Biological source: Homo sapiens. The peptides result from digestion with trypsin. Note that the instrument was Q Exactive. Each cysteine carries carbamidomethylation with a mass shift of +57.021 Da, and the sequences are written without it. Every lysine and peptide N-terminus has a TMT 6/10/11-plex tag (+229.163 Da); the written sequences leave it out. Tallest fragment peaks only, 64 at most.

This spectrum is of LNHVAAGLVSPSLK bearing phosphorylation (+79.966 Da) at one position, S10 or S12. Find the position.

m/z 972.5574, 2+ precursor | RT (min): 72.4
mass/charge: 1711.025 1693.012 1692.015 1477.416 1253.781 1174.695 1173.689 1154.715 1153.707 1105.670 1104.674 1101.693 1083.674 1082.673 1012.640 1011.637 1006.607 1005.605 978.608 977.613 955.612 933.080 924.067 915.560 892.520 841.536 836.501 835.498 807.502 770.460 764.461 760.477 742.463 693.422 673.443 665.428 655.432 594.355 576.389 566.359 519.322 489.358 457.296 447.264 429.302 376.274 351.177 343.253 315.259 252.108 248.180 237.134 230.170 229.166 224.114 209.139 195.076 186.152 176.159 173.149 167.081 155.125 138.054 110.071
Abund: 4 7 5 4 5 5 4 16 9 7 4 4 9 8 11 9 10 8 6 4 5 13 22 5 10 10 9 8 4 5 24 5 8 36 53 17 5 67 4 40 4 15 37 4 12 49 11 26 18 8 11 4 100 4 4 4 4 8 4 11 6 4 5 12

y3 at 576.389 and y4 at 673.443 can be matched with the modification on S10, but not with it on S12. LNHVAAGLVS[+79.9663]PSLK, modified at S10.

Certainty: 0.99
Peak annotations:
mz,ion
110.071,imm(H)
209.139,int. HV-CO
224.114,int. NH-CO
230.170,tag ion
237.134,int. HV
252.108,int. NH
315.259,a1
343.253,b1
351.177,int. NHV
376.274,y1
429.302,a2
457.296,b2
489.358,y2
566.359,a3
576.389,y3
594.355,b3
655.432,y4-H2O
665.428,a4
673.443,y4
693.422,b4
742.463,y5-H3PO4
764.461,b5
807.502,a6
835.498,b6
836.501,b6 13C
841.536,y6-H3PO4
892.520,b7
977.613,a8
1005.605,b8
1006.607,b8 13C
1011.637,y8-H3PO4
1012.640,y8-H3PO4 13C
1082.673,y9-H3PO4
1083.674,y9-H3PO4 13C
1104.674,b9
1153.707,y10-H3PO4
1173.689,b10-H3PO4
1174.695,b10-H3PO4 13C